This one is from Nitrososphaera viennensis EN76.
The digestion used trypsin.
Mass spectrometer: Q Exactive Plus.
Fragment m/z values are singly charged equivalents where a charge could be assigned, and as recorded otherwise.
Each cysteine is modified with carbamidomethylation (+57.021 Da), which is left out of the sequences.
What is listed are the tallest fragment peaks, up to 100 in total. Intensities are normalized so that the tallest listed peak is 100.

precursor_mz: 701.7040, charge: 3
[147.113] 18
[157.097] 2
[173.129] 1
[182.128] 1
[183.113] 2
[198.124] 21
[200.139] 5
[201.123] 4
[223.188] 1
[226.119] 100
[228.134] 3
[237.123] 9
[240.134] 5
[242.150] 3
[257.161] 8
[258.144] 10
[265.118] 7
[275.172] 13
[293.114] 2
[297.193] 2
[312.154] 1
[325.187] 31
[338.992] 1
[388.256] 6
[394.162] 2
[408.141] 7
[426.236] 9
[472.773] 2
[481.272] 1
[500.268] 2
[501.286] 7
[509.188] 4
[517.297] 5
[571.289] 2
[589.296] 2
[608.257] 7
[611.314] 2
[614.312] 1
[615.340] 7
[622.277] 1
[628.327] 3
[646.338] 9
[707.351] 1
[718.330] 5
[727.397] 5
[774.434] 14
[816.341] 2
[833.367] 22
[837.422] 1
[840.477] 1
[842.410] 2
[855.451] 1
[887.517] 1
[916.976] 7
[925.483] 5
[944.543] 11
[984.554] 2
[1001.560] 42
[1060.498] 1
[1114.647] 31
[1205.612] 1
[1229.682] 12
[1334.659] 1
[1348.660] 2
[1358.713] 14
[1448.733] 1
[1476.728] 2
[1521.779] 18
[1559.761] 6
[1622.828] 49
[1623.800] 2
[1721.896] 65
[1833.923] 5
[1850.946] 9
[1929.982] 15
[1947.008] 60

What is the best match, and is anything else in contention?
1. GVPQVTYEDIGGLKEEIQK, probability 0.99

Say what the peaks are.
{"147.113": "y1", "275.172": "y2", "388.256": "y3", "517.297": "y4", "646.338": "y5", "774.434": "y6", "887.517": "y7", "944.543": "y8", "472.773": "y8²⁺", "1001.560": "y9", "501.286": "y9²⁺", "1114.647": "y10", "1229.682": "y11", "615.340": "y11²⁺", "1358.713": "y12", "1521.779": "y13", "1622.828": "y14", "1721.896": "y15", "925.483": "y16²⁺", "1947.008": "y17", "157.097": "b2", "481.272": "b5", "257.161": "y2-H2O", "258.144": "y2-NH3", "500.268": "y4-NH3", "628.327": "y5-H2O", "916.976": "y16-NH3²⁺", "1929.982": "y17-NH3", "173.129": "internal VT-CO", "183.113": "internal VT-H2O", "198.124": "internal PQ-CO", "200.139": "internal QV-CO", "201.123": "internal VT", "226.119": "internal PQ", "228.134": "internal QV", "237.123": "internal TY-CO", "242.150": "internal IQ", "265.118": "internal TY", "293.114": "internal YE", "325.187": "internal VPQ", "394.162": "internal TYE", "408.141": "internal YED", "426.236": "internal PQVT", "509.188": "internal TYED", "589.296": "internal PQVTY"}